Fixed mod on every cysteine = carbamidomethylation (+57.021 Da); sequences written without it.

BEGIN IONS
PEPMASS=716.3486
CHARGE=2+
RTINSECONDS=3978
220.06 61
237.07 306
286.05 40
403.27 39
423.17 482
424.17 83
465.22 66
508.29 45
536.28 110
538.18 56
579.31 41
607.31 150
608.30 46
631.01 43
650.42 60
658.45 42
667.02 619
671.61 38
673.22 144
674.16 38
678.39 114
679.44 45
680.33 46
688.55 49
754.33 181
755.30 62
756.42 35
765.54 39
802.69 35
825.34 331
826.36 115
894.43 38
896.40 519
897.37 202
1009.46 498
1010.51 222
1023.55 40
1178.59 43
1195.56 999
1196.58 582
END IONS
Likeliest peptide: VHWLAASEEFDK, probability 99%
Chemical formula: C66H94N16O20; Monoisotopic mass: 1430.6830 Da; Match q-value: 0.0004; Organism: Mesomycoplasma hyopneumoniae; Precursor neutral mass: 1430.683 Da; Order not shown by the fragments: F10-K12
Interpreted peaks:
  220.06 b2-NH3
  237.07 b2
  423.17 b3
  424.17 b3 M+1
  508.29 a4
  536.28 b4
  538.18 y4
  579.31 a5
  607.31 b5
  608.30 b5 M+1
  667.02 y11(2+)
  678.39 b6
  679.44 b6 M+1
  754.33 y6
  755.30 y6 M+1
  765.54 b7
  825.34 y7
  826.36 y7 M+1
  894.43 b8
  896.40 y8
  897.37 y8 M+1
  1009.46 y9
  1010.51 y9 M+1
  1023.55 b9
  1178.59 y10-NH3
  1195.56 y10
  1196.58 y10 M+1

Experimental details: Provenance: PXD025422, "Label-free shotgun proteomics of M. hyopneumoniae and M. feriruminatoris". Species in the dataset: Mesomycoplasma hyopneumoniae 232 and Mycoplasma feriruminatoris. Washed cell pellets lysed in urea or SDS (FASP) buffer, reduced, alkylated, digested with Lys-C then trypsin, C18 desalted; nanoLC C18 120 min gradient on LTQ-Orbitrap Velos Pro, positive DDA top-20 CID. Conditions of this sample: strain: 232; material: cells; medium: Hayflick medium without glucose with 0.5% sodium pyruvate; time: 48 h growth. The enzyme used for digestion was trypsin. Instrument: LTQ Orbitrap Velos; fragmentation: CID. Fragments were measured at unit resolution, so match them within 0.5 m/z.